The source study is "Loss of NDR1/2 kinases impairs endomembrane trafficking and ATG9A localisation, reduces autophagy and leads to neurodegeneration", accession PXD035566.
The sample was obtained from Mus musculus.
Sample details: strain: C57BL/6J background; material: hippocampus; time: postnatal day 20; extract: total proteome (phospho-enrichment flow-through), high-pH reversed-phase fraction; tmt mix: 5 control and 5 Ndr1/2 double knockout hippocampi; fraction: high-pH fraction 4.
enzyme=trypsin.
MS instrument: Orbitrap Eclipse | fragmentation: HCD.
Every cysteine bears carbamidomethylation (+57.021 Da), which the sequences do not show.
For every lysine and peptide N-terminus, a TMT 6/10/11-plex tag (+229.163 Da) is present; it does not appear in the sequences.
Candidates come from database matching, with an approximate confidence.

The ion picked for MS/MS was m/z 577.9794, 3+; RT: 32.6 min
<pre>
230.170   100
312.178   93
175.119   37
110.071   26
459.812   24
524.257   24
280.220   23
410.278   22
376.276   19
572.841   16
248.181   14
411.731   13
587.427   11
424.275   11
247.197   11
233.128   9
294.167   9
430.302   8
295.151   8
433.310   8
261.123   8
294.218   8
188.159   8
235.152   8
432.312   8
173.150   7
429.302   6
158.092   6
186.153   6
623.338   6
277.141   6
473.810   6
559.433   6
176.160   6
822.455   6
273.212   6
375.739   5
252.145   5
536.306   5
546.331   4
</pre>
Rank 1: KPYVM[Oxidation]DPDHR
Confidence in the match: 0.99
Also possible: none
Modifications: oxidation on M5 | Theoretical neutral mass: 1730.9180 Da | Precursor mass error: -0.9 ppm | Bonds covered: 6 of 9 | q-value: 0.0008 | From protein: AP-3 complex subunit beta-2 (Ap3b2, Q9JME5) | Protein positions: 294-303 | Measured neutral mass: 1730.916 Da
Marked peaks:
<pre>
230.170   100 tag ion
312.178   93 y2+
175.119   37 y1+
110.071   26 imm H
459.812   24 ?
524.257   24 y4+
280.220   23 ?
410.278   22 ?
376.276   19 ?
572.841   16 ?
248.181   14 ?
411.731   13 ?
587.427   11 b1+
424.275   11 b3++
247.197   11 ?
233.128   9 ?
294.167   9 y2-H2O+
430.302   8 ?
295.151   8 y2-NH3+
433.310   8 ?
261.123   8 ?
294.218   8 b1++
188.159   8 ?
235.152   8 ?
432.312   8 ?
173.150   7 ?
429.302   6 ?
158.092   6 y1-NH3+
186.153   6 ?
623.338   6 ?
277.141   6 ?
473.810   6 b4++
559.433   6 a1+
176.160   6 ?
822.455   6 ?
273.212   6 ?
375.739   5 ?
252.145   5 ?
536.306   5 ?
546.331   4 ?
</pre>